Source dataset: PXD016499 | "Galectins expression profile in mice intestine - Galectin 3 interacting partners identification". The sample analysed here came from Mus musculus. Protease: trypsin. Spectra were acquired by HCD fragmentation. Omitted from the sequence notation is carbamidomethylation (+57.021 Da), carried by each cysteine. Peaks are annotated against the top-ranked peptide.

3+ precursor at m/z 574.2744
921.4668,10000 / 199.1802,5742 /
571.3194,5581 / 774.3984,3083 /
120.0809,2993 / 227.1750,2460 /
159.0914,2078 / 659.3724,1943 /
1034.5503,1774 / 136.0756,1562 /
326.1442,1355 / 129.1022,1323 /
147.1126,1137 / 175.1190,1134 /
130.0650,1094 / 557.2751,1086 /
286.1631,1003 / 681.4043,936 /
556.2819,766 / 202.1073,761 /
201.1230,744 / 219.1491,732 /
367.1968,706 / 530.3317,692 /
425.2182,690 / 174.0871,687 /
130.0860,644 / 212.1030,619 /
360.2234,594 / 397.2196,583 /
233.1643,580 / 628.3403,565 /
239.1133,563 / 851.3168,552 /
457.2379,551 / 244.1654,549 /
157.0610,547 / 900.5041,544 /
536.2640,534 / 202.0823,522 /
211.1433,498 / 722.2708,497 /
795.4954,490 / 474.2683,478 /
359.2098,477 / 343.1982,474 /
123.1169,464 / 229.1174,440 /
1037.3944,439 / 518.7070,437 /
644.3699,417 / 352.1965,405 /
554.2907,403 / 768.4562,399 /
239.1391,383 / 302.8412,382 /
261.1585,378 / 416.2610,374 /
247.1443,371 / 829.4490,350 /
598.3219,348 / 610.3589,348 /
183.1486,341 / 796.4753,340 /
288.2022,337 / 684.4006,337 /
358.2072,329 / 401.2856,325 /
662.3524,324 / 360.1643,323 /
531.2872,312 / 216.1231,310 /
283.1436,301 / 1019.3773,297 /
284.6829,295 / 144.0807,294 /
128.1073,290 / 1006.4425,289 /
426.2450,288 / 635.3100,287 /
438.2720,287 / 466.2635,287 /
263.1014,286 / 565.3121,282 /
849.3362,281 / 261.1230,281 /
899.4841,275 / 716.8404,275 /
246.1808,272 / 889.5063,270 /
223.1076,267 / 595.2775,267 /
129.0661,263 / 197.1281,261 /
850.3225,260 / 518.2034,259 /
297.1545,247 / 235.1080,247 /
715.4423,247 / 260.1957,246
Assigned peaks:
571.32 y5
120.08 immonium F
159.09 immonium W
326.14 internal PNN
129.10 y1-H2O
147.11 y1
286.16 y5++
174.09 a2
130.09 y1-NH3
360.22 y3
397.22 internal WIP
457.24 y4-NH3
536.26 y13+++
202.08 b2
474.27 y4
343.20 y3-NH3
554.29 y5-NH3
684.40 y6
246.18 y2
Ranking:
#1 NSNCFVEWIPNNVK, 99%
Modified residues: only the fixed ones
Molecular formula: C76H113N21O23S
Share of listed intensity explained: 27%
Organism: Mus musculus
Measured neutral mass: 1719.801 Da